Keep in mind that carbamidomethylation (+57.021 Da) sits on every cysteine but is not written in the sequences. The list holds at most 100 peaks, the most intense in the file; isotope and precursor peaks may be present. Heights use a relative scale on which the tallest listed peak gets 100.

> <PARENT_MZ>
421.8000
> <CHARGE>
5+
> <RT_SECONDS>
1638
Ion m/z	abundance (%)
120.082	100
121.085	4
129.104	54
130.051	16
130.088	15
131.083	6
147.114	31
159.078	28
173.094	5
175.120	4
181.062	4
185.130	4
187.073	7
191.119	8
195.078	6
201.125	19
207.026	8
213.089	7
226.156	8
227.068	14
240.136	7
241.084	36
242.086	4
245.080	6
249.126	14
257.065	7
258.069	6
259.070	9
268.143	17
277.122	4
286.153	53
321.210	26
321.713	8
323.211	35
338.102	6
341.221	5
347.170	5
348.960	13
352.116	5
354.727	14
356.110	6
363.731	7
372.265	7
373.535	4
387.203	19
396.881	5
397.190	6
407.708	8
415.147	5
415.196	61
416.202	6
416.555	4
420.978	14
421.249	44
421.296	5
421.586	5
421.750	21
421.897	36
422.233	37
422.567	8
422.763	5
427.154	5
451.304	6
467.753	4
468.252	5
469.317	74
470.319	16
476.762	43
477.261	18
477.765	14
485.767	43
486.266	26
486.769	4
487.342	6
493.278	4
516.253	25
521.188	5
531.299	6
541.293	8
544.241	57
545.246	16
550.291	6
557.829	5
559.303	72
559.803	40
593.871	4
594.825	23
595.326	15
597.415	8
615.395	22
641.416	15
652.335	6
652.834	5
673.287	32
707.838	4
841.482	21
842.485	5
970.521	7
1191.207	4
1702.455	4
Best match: REEEEEDAFEDEKPPKK
Confidence: fairly high, 90%
Lower-ranked matches: -
Elemental formula: C89H137N23O36; Theoretical neutral mass: 2103.9597 Da; Backbone bonds with an ion: 14 of 16; Protein's organism: Homo sapiens; Precursor neutral mass: 2103.964 Da
Fragment ions: 120.08 imm. F, 121.09 imm. F M+1, 129.10 y1-H2O, 130.09 y1-NH3, 147.11 y1, 159.08 int(DA-CO), 187.07 int(DA), 226.16 int(KP), 227.07 int(ED-H2O), 245.08 int(ED), 249.13 int(FE-CO), 268.14 b2-H2O, 277.12 int(FE), 286.15 b2, 323.21 int(KPP), 354.73 y6-H2O 2+, 363.73 y6 2+, 372.27 y3, 387.20 a3, 396.88 y10 3+, 397.19 b3-H2O, 415.20 b3, 416.20 b3 M+1, 451.30 y4-H2O, 469.32 y4, 470.32 y4 M+1, 476.76 y8-H2O 2+, 477.26 y8-H2O 2+ M+1, 477.77 y8-H2O 2+ M+2, 485.77 y8 2+, 486.27 y8 2+ M+1, 486.77 y8 2+ M+2, 544.24 b4, 545.25 b4 M+1, 550.29 y9-H2O 2+, 559.30 y9 2+, 559.80 y9 2+ M+1, 594.83 y10 2+, 595.33 y10 2+ M+1, 597.42 y5, 652.34 y11 2+, 652.83 y11 2+ M+1, 673.29 b5, 841.48 y7, 842.49 y7 M+1, 970.52 y8

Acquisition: The sample analysed here came from Homo sapiens. The enzyme used for digestion was trypsin. Which fragmentation method? HCD.